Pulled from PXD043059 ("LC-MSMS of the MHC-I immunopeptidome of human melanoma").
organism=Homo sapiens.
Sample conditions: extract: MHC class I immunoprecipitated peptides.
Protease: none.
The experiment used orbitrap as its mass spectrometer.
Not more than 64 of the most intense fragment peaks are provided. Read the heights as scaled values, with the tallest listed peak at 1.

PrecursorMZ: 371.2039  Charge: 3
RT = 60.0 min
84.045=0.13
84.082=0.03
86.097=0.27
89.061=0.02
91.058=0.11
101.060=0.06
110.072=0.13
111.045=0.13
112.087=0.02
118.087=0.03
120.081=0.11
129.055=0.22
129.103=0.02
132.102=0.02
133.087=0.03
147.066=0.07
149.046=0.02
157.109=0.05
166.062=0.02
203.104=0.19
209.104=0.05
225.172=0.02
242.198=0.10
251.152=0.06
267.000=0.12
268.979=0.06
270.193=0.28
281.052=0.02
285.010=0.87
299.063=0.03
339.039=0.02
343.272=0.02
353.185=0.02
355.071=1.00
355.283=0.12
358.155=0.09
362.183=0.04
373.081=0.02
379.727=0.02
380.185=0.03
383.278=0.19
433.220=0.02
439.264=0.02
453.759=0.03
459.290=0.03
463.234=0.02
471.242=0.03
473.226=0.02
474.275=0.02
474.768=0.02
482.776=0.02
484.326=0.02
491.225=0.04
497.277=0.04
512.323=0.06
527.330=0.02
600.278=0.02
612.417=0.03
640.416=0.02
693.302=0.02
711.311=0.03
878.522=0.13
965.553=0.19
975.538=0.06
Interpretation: RLLEEIHAM
Certainty: almost certain
Alternative assignments: nothing close
PTMs: none | Molecular formula: C48H82N14O14S | Calculated monoisotopic mass: 1110.5856 Da | Share of listed intensity explained: 26% | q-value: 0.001 | From protein: Serum response factor-binding protein 1 (SRFBP1, Q8NEF9) | Residues: 57-65
Peaks accounted for:
84.045=0.13 "imm(E-H2O)"
84.082=0.03 "unknown"
86.097=0.27 "imm(L/I)"
89.061=0.02 "unknown"
91.058=0.11 "unknown"
101.060=0.06 "unknown"
110.072=0.13 "imm(H)"
111.045=0.13 "unknown"
112.087=0.02 "imm(R-NH3)"
118.087=0.03 "unknown"
120.081=0.11 "unknown"
129.055=0.22 "unknown"
129.103=0.02 "unknown"
132.102=0.02 "unknown"
133.087=0.03 "unknown"
147.066=0.07 "unknown"
149.046=0.02 "unknown"
157.109=0.05 "unknown"
166.062=0.02 "unknown"
203.104=0.19 "unknown"
209.104=0.05 "unknown"
225.172=0.02 "unknown"
242.198=0.10 "a2+"
251.152=0.06 "unknown"
267.000=0.12 "unknown"
268.979=0.06 "unknown"
270.193=0.28 "b2+"
281.052=0.02 "unknown"
285.010=0.87 "unknown"
299.063=0.03 "unknown"
339.039=0.02 "unknown"
343.272=0.02 "unknown"
353.185=0.02 "unknown"
355.071=1.00 "unknown"
355.283=0.12 "a3+"
358.155=0.09 "y3+"
362.183=0.04 "unknown"
373.081=0.02 "unknown"
379.727=0.02 "unknown"
380.185=0.03 "unknown"
383.278=0.19 "b3+"
433.220=0.02 "unknown"
439.264=0.02 "unknown"
453.759=0.03 "unknown"
459.290=0.03 "unknown"
463.234=0.02 "unknown"
471.242=0.03 "y4+"
473.226=0.02 "unknown"
474.275=0.02 "unknown"
474.768=0.02 "unknown"
482.776=0.02 "unknown"
484.326=0.02 "a4+"
491.225=0.04 "unknown"
497.277=0.04 "unknown"
512.323=0.06 "b4+"
527.330=0.02 "unknown"
600.278=0.02 "y5+"
612.417=0.03 "unknown"
640.416=0.02 "unknown"
693.302=0.02 "unknown"
711.311=0.03 "y6-H2O+"
878.522=0.13 "unknown"
965.553=0.19 "unknown"
975.538=0.06 "unknown"